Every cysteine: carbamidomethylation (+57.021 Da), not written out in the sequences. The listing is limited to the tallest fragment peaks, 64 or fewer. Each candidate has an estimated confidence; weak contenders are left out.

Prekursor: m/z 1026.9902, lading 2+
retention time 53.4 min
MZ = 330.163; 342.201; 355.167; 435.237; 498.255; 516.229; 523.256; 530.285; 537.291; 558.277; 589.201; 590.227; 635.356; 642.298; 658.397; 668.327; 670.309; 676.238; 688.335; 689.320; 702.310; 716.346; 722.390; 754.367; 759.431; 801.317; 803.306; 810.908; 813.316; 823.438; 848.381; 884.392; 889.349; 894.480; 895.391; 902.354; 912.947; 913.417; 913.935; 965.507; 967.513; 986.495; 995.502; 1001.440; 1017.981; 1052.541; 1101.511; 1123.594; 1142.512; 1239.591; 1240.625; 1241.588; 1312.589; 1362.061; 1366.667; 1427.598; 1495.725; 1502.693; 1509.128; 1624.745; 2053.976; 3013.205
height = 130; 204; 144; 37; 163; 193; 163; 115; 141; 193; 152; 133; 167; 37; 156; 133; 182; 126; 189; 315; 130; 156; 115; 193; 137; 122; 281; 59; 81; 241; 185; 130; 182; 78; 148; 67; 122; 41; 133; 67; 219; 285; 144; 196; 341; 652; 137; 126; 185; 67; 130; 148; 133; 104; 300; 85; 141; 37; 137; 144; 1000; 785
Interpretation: VELSEEGADASAATSVTIM[Oxidation]R 99%
Modified residues: oxidation on M19
Elemental formula: C83H141N23O35S
Calculated mass: 2051.9681 Da
Error: -1.1 ppm
Intensity explained: 29%
Backbone bonds with an ion: 13 of 19
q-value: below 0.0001
Order taken from the database: V1-E2, G7-D9, V16-T17, I18-R20
Ions assigned:
m/z 435.24: y3
m/z 635.36: y5
m/z 722.39: y6
m/z 823.44: y7
m/z 894.48: y8
m/z 965.51: y9
m/z 1052.54: y10
m/z 1123.59: y11
m/z 1366.67: y14
m/z 1495.73: y15
m/z 1624.75: y16
m/z 912.95: y18++
m/z 342.20: b3
m/z 558.28: b5
m/z 1001.44: b10
m/z 530.29: a5
m/z 1017.98: prec-H2O++

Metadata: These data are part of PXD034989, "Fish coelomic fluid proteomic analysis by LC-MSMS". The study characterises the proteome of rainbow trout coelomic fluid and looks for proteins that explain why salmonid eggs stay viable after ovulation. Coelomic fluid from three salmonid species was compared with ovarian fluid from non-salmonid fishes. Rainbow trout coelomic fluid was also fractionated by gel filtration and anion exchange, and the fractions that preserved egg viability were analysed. The digestion used trypsin. Instrument | timsTOF Pro.